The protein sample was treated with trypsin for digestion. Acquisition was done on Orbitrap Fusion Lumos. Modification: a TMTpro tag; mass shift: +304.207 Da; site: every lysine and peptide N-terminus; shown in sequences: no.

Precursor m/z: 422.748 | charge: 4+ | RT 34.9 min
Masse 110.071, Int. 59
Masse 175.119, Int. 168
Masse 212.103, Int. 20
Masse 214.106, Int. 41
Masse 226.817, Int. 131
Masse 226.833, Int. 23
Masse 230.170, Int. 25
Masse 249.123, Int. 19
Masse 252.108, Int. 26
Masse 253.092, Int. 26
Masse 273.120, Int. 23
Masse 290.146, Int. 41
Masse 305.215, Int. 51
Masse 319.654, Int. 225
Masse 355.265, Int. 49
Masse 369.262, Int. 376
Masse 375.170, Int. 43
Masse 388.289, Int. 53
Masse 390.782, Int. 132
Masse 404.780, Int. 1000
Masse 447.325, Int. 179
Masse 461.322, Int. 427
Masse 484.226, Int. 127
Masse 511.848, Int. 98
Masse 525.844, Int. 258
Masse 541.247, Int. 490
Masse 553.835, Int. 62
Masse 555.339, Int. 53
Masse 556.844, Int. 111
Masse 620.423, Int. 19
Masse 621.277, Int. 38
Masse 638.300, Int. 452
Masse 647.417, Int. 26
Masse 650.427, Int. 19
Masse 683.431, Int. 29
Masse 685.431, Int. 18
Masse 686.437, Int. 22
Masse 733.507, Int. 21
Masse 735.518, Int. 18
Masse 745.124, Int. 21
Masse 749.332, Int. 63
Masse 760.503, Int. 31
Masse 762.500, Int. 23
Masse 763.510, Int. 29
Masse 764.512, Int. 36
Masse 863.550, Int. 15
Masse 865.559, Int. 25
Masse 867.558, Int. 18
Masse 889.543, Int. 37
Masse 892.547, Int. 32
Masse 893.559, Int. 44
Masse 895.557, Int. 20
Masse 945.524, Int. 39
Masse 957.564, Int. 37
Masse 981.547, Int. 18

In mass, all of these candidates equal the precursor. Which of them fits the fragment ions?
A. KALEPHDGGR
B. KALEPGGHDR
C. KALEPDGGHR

Candidate B. Series b and y, matched ions: 8 for A, 11 for B and 8 for C.

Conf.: confident, 99%
Peaks accounted for: b2^2 (404.780), y5 (541.247), y6 (638.300), b3^2 (461.322), b1^2 (369.262), b4^2 (525.844), y6^2 (319.654), y1 (175.119), y4 (484.226), y7-H2O (749.332), immonium H (110.071), tag ion (305.215), y7-H2O^2 (375.170), y3^2 (214.106), y2 (290.146), y6-NH3 (621.277), internal-GGH (252.108), internal-HD (253.092), y2-NH3 (273.120), internal-PGG (212.103)